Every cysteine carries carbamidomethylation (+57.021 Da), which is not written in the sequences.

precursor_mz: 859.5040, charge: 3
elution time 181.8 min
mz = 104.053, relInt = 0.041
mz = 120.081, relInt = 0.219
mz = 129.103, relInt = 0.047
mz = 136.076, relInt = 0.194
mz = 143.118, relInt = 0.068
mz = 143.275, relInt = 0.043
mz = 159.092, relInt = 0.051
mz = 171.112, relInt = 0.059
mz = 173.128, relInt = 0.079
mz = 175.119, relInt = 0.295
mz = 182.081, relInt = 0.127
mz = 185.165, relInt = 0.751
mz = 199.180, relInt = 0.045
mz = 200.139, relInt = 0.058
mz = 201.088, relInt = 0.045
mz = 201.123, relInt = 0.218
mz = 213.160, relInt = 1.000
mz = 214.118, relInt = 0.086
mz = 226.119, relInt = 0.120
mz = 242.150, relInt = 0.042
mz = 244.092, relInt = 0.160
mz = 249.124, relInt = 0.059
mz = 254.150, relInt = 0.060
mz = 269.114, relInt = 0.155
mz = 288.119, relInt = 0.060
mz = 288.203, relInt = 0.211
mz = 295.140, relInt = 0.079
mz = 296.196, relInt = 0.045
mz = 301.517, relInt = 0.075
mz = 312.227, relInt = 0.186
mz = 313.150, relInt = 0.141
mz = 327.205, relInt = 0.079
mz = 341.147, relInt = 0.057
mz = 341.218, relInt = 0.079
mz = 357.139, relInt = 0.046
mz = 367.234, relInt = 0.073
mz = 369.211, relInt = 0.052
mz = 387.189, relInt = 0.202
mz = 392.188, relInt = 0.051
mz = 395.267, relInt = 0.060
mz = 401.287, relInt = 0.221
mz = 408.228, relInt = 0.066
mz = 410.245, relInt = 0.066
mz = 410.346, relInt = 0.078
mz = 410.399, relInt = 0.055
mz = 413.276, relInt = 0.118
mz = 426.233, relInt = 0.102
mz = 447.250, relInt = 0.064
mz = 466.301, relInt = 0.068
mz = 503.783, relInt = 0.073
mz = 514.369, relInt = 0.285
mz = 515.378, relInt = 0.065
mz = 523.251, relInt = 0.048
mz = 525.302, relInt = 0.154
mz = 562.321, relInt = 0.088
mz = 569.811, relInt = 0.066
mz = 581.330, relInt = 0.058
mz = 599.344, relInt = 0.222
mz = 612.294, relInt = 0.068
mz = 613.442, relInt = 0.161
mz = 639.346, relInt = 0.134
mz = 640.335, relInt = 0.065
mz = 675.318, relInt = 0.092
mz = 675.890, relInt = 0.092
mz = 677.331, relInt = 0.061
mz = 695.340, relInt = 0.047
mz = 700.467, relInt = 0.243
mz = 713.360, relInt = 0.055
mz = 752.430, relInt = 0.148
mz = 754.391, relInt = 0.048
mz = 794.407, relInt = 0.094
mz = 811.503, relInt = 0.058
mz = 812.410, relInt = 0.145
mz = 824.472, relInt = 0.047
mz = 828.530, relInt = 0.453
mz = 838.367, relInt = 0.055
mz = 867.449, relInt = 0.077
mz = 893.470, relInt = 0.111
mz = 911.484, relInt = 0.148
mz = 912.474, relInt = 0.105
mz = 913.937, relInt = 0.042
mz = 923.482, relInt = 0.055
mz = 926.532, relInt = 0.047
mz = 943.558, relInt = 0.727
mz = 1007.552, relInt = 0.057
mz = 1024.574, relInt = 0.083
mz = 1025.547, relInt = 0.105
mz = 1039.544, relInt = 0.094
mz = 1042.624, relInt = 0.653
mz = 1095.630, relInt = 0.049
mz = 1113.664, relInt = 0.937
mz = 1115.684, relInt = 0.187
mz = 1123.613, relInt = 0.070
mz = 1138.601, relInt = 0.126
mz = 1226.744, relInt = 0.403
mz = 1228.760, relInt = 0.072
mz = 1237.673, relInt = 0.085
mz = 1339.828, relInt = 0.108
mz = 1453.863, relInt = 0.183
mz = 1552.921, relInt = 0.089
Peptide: VIVTADPQSLVNLLAVDQSVLLLR
P(correct): 80%
Not ruled out: VIVTADPQSIVNLLAVDQSVLLLR, 15%
Assigned peaks, assuming the first:
b2 213.160
y10 1113.664
a2 185.165
y8 943.558
y9 1042.624
y7 828.530
y11 1226.744
y1 175.119
y4 514.369
y6 700.467
b6 599.344
y3 401.287
internal VT 201.123
y2 288.203
internal VTAD 387.189
b3 312.227
y13 1453.863
y5 613.442
internal DQ 244.092
internal PQSLV 525.302
b9 911.484
internal PQS 313.150
internal PQSLVN 639.346
internal PQ 226.119
b4 413.276
b9-H2O 893.470
y12 1339.828
internal PQSL 426.233
y14 1552.921
internal VN 214.118
b12 1237.673
b10 1024.574
internal VT-CO 173.128
internal PQS-H2O 295.140
internal LVN 327.205
internal NLL 341.218
internal AV-CO 143.118
b5-H2O 466.301
internal TAD 288.119
b4-H2O 395.267
internal AV 171.112
b6-H2O 581.330
y7-NH3 811.503
internal DPQ 341.147
b10-NH3 1007.552
y8-NH3 926.532

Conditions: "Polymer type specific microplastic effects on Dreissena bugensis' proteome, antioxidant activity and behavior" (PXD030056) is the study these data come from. The specimen is from Dreissena rostriformis bugensis. Digestion was done with trypsin. Tandem mass spectra were obtained on Q Exactive HF-X.